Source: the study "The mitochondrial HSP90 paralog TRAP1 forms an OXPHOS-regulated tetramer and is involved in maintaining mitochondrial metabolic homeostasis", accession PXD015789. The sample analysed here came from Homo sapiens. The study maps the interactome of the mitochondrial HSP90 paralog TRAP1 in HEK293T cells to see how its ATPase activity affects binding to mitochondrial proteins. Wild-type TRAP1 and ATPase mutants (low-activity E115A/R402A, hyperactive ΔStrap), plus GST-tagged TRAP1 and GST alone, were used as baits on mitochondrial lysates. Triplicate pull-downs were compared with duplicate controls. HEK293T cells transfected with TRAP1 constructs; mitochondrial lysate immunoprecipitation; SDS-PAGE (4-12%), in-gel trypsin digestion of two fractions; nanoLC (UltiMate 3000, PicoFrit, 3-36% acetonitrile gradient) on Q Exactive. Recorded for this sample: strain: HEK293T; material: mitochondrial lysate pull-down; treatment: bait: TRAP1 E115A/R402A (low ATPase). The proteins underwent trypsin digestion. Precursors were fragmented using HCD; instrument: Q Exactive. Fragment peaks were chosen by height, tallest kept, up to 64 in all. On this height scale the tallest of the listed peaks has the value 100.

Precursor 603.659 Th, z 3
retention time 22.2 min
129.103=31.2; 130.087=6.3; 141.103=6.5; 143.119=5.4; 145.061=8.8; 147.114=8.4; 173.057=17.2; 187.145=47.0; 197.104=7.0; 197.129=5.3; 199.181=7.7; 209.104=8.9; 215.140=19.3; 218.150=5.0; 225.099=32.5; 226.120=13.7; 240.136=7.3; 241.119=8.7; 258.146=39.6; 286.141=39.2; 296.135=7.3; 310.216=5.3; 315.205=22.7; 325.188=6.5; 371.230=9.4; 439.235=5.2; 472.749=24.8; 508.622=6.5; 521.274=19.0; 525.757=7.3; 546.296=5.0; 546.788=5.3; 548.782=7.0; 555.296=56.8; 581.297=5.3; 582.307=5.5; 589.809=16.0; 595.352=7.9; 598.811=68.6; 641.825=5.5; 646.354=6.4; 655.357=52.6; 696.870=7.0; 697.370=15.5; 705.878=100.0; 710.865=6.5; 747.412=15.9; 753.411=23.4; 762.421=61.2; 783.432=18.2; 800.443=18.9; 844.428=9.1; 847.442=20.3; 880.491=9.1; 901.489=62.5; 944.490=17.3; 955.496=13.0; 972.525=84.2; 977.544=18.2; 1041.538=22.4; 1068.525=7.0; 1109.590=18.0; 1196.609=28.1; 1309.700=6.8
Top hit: N(+0.98)GILTISHATSNRQPAK (very likely, 95%)
Mods: deamidation on N1
Chemical formula: C76H129N25O26
Calculated monoisotopic mass: 1807.9541 Da
Bonds covered: 13 of 16
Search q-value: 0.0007
Protein: Arf-GAP with SH3 domain, ANK repeat and PH domain-containing protein 1 (ASAP1, Q9ULH1)
Protein positions: 351-367
Observed mass: 1807.955 Da
Ions assigned:
129.103=31.2 <y1-H2O>; 130.087=6.3 <y1-NH3>; 141.103=6.5 <?>; 143.119=5.4 <?>; 145.061=8.8 <a2>; 147.114=8.4 <y1>; 173.057=17.2 <b2>; 187.145=47.0 <internal LT-CO>; 197.104=7.0 <internal SH-CO>; 197.129=5.3 <internal LT-H2O>; 199.181=7.7 <?>; 209.104=8.9 <internal HA>; 215.140=19.3 <internal LT>; 218.150=5.0 <y2>; 225.099=32.5 <internal SH>; 226.120=13.7 <internal QP>; 240.136=7.3 <?>; 241.119=8.7 <?>; 258.146=39.6 <a3>; 286.141=39.2 <b3>; 296.135=7.3 <internal SHA>; 310.216=5.3 <?>; 315.205=22.7 <y3>; 325.188=6.5 <?>; 371.230=9.4 <?>; 439.235=5.2 <internal TISH>; 472.749=24.8 <?>; 508.622=6.5 <?>; 521.274=19.0 <?>; 525.757=7.3 <?>; 546.296=5.0 <y10-H2O(2+)>; 546.788=5.3 <y10-NH3(2+)>; 548.782=7.0 <b11(2+)>; 555.296=56.8 <y10(2+)>; 581.297=5.3 <?>; 582.307=5.5 <?>; 589.809=16.0 <y11-H2O(2+)>; 595.352=7.9 <b6-H2O>; 598.811=68.6 <y11(2+)>; 641.825=5.5 <?>; 646.354=6.4 <y12-H2O(2+)>; 655.357=52.6 <y12(2+)>; 696.870=7.0 <y13-H2O(2+)>; 697.370=15.5 <y13-NH3(2+)>; 705.878=100.0 <y13(2+)>; 710.865=6.5 <?>; 747.412=15.9 <?>; 753.411=23.4 <y14-H2O(2+)>; 762.421=61.2 <y14(2+)>; 783.432=18.2 <?>; 800.443=18.9 <y7>; 844.428=9.1 <?>; 847.442=20.3 <?>; 880.491=9.1 <?>; 901.489=62.5 <y8>; 944.490=17.3 <?>; 955.496=13.0 <y9-NH3>; 972.525=84.2 <y9>; 977.544=18.2 <?>; 1041.538=22.4 <?>; 1068.525=7.0 <?>; 1109.590=18.0 <y10>; 1196.609=28.1 <y11>; 1309.700=6.8 <y12>